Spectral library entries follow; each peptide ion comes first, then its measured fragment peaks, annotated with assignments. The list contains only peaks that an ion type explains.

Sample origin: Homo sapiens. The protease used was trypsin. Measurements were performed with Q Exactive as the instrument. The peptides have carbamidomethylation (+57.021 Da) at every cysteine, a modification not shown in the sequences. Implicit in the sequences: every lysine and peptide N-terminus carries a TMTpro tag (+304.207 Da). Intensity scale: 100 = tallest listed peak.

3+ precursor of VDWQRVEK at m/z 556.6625
404.2818	16	b1+
451.3191	46	y1+
519.3090	100	b2+
575.3372	52	y6++
580.3614	27	y2+
679.4307	27	y3+
705.3882	18	b3+
Probability: 99%

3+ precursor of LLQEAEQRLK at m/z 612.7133
305.2139	35	whole tag
390.3040	12	a1+
418.2986	45	b1+
424.7866	15	y4++
451.3200	100	y1+
524.8253	8	y6++
531.3829	16	b2+
564.4040	51	y2+
659.4402	17	b3+
788.4860	34	b4+
859.5200	14	b5+
988.5641	69	b6+
Probability: 99%